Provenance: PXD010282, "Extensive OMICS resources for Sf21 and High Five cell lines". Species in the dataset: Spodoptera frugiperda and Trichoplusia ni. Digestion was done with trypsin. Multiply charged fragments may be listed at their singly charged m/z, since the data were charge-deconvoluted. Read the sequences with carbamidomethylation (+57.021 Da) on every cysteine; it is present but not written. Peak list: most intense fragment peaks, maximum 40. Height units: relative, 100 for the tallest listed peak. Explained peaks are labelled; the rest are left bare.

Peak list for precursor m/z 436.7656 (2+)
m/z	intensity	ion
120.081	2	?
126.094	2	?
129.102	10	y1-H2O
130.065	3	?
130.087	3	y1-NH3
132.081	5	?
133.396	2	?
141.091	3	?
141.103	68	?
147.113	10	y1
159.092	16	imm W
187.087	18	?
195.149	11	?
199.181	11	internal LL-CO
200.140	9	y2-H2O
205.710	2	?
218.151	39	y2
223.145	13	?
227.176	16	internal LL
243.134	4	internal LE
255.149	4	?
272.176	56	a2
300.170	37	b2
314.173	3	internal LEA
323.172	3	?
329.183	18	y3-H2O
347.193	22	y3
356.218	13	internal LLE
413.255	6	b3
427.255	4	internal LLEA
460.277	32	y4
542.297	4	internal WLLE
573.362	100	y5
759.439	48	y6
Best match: LWLLEAK
Match probability: 99%
PTMs: none; Molecular formula: C43H69N9O10; Calculated monoisotopic mass: 871.5167 Da; Mass error: -0.1 ppm; Explained intensity: 77%; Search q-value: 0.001; Observed mass: 871.517 Da; Residues whose order the peaks leave open: none